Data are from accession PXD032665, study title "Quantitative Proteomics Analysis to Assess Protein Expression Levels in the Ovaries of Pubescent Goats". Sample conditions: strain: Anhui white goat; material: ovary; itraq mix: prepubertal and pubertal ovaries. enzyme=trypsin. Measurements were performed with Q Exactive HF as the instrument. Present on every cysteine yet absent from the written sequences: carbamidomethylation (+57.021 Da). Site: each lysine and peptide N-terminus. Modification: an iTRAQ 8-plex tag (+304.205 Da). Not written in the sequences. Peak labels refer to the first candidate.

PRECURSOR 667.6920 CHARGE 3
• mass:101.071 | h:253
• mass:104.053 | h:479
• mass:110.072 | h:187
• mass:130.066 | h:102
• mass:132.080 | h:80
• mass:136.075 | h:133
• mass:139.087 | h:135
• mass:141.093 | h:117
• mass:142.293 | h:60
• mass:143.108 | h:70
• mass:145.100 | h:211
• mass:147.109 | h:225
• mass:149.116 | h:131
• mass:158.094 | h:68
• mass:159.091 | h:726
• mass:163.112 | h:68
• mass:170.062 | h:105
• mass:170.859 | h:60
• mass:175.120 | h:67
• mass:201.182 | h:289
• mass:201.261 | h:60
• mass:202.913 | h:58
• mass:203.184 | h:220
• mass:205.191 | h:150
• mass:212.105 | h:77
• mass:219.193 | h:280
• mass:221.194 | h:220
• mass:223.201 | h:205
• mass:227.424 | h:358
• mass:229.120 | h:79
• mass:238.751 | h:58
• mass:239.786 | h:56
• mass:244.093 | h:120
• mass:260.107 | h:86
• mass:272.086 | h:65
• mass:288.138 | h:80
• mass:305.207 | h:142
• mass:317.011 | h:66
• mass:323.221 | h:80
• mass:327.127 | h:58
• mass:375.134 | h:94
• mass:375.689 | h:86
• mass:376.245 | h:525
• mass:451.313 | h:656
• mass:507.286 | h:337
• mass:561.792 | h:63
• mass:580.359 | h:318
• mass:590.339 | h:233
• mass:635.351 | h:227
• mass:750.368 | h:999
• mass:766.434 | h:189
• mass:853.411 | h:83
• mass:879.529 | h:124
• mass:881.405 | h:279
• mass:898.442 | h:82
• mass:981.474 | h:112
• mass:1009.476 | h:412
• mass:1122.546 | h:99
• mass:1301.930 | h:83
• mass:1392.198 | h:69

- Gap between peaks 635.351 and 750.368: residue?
  The spacing of 115.017 matches aspartate (D), whose residue mass is 115.027.

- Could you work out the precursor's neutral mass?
  Result 2000.054 Da; calc: (m/z − 1.00728) × 3.

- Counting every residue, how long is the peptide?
  The peptide is 11 residues long.

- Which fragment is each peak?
  m/z 451.313: y1 +K
m/z 580.359: y2 +E
m/z 766.434: y3 +W
m/z 879.529: y4 +L
m/z 376.245: b1 +A
m/z 507.286: b2 +M
m/z 635.351: b3 +Q
m/z 750.368: b4 +D
m/z 881.405: b5 +M
m/z 1009.476: b6 +Q
m/z 1122.546: b7 +L
m/z 853.411: a5
m/z 981.474: a6
m/z 101.071: imm. Q
m/z 104.053: imm. M
m/z 159.091: imm. W

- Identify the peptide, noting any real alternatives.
  1. AMQDMQLLWEK 99%

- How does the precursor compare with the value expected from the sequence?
  By calculation the m/z is 667.6968, which means an error of -7.1 ppm.

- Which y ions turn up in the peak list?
  y1, y2, y3 and y4.